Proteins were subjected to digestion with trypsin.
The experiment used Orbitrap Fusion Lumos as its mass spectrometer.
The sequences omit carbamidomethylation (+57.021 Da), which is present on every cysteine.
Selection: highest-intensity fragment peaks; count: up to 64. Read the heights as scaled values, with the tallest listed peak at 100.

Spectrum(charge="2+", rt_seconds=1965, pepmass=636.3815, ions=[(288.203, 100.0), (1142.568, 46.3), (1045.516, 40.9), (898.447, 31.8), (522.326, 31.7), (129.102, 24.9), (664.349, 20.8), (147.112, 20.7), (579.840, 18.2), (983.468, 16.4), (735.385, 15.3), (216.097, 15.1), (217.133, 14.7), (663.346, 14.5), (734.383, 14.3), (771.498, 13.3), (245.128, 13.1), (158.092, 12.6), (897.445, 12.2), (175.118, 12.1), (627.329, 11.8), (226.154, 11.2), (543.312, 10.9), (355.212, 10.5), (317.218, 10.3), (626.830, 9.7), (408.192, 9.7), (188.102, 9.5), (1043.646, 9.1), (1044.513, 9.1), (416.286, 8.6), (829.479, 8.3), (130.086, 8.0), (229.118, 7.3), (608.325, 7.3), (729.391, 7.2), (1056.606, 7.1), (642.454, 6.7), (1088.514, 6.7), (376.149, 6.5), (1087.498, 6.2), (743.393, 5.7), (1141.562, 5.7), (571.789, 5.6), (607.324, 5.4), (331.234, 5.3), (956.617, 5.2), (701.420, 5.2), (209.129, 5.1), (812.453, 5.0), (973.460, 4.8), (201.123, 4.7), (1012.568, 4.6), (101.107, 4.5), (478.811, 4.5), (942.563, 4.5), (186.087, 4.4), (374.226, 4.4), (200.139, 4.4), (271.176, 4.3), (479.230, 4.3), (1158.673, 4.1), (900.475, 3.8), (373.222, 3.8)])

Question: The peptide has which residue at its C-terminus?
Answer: Lysine, written K.

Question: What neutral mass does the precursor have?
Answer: Taking the proton mass 1.00728 off the m/z and then multiplying by 2 gives 1270.748 Da.

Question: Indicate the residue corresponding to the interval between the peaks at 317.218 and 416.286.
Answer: The gap is 99.068, which matches valine (V), residue mass 99.068.

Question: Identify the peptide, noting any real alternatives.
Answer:
* IDSGKELIVGIK (prob. 99%)

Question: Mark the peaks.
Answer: 147.112 y1 | 317.218 y3 | 416.286 y4 | 642.454 y6 | 771.498 y7 | 956.617 y9 | 478.811 y9++ | 1043.646 y10 | 522.326 y10++ | 1158.673 y11 | 579.840 y11++ | 229.118 b2 | 743.393 b7 | 1012.568 b10 | 129.102 y1-H2O | 130.086 y1-NH3 | 201.123 a2 | 101.107 immonium K
Likely interfering peptide: KPFYAPYDIR (2+), giving 175.118 y1 | 226.154 b2 | 288.203 y2 | 373.222 b3 | 607.324 b5 | 663.346 y5 | 734.383 y6 | 897.445 y7 | 1044.513 y8 | 1141.562 y9